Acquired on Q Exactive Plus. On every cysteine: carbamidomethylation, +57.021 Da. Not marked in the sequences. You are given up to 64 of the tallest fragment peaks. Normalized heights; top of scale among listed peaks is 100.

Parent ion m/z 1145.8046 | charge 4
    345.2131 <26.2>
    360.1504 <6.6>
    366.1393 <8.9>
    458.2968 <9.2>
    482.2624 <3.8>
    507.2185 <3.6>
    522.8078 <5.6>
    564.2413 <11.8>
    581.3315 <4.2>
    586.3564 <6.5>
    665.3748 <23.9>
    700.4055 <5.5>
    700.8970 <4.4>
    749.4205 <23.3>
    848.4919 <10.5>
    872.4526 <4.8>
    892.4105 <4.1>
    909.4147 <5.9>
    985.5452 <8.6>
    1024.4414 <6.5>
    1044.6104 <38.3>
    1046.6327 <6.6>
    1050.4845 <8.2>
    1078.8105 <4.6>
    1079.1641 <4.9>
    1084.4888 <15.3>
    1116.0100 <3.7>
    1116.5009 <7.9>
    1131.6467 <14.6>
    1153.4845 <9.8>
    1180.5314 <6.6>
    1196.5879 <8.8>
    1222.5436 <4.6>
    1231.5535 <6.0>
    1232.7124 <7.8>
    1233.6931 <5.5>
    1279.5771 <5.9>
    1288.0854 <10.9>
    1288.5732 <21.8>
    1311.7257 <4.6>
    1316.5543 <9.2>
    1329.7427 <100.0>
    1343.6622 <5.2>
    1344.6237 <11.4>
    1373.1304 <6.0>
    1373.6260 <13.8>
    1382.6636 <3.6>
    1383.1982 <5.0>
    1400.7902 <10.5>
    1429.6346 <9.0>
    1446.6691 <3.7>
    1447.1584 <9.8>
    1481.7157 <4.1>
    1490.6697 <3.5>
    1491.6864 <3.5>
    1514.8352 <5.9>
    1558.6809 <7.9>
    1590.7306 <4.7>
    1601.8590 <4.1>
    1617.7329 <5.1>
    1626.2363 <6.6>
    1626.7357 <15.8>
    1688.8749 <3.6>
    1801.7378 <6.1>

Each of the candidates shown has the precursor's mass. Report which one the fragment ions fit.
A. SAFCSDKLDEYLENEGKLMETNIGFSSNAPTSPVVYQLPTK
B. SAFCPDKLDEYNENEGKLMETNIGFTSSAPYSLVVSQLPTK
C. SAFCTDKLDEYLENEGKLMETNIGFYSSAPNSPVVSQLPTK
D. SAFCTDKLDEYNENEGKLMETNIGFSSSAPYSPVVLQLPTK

Select A (SAFCSDKLDEYLENEGKLMETNIGFSSNAPTSPVVYQLPTK). Matches among the b and y ions: 33 for A, 3 for B, 4 for C and 3 for D.

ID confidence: 99%
Fragment ions: 345.2131 y3, 360.1504 int SSNA, 458.2968 y4, 482.2624 int PTSPV, 522.8078 y9^2, 581.3315 int PTSPVV, 586.3564 y5, 665.3748 y12^2, 700.4055 int PVVYQL, 700.8970 y13^2, 749.4205 y6, 848.4919 y7, 909.4147 b8, 1024.4414 b9, 1044.6104 y9, 1050.4845 b18^2, 1084.4888 b29^3, 1116.0100 b19^2, 1116.5009 b19^2 13C, 1131.6467 y10, 1153.4845 b10, 1180.5314 b20^2, 1222.5436 b21-17^2, 1232.7124 y11, 1279.5771 b22-17^2, 1288.0854 b22^2, 1288.5732 a11, 1311.7257 y12-18, 1316.5543 b11, 1329.7427 y12, 1344.6237 b23^2, 1373.1304 b24^2, 1373.6260 b24^2 13C, 1400.7902 y13, 1429.6346 b12, 1446.6691 b25^2, 1447.1584 b25^2 13C, 1514.8352 y14, 1558.6809 b13, 1590.7306 b28^2, 1601.8590 y15, 1617.7329 b29-17^2, 1626.2363 b29^2, 1626.7357 b29^2 13C, 1688.8749 y16, 1801.7378 b15